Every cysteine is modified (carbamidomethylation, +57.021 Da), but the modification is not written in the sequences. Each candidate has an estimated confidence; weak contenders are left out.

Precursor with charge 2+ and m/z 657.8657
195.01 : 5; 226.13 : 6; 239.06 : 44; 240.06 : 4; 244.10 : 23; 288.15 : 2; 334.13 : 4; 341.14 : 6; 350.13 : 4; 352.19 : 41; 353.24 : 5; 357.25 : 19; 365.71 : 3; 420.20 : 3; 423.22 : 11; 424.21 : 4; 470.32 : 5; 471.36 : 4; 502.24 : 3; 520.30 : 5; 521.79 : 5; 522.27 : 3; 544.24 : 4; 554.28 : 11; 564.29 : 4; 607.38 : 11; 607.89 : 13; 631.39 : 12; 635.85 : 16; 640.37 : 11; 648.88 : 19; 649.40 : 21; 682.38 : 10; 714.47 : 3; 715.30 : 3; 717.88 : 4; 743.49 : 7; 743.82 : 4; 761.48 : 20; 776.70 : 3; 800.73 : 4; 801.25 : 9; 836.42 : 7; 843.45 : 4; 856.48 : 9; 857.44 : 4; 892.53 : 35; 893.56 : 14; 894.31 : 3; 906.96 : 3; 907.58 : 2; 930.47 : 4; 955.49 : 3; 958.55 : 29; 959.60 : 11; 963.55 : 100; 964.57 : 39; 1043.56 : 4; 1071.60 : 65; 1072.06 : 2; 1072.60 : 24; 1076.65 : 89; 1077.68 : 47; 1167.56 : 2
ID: THIAMQYLLPK - 99%
Modifications: none | Chemical formula: C61H99N15O15S | Calculated mass: 1313.7166 Da | Matched intensity: 75% | Bonds covered: 9 of 10 | Source protein: Lon protease (lon, A0A1E7YVH2) | Taxon: Acidithiobacillus caldus | Stretches of unproven order: P10-K11
Ion assignments:
y2-H2O: 226.13
b2: 239.06
y2: 244.10
b3-H2O: 334.13
b3: 352.19
b3 M+1: 353.24
y3: 357.25
b4: 423.22
b4 M+1: 424.21
y4: 470.32
b5: 554.28
y10^2: 607.38
prec-H2O^2: 648.88
b6: 682.38
y6-H2O: 743.49
y6: 761.48
y7: 892.53
y7 M+1: 893.56
a8: 930.47
b8: 958.55
b8 M+1: 959.60
y8: 963.55
y8 M+1: 964.57
a9: 1043.56
b9: 1071.60
y9: 1076.65
y9 M+1: 1077.68

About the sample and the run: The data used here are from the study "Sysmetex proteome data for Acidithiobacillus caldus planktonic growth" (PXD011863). Sample: Acidithiobacillus caldus. Part of a biomining project studying planktonic and mineral-attached (biofilm) cells of acidophilic bacteria during chalcopyrite bioleaching, alone or in combinations and inoculation orders. This dataset holds proteomes of planktonic Acidithiobacillus caldus cells. Conditions of this sample: material: planktonic cells. Cleavage enzyme: trypsin. Spectrometer: LTQ Orbitrap Elite. Low-resolution MS/MS; allow 0.5 m/z on fragment masses.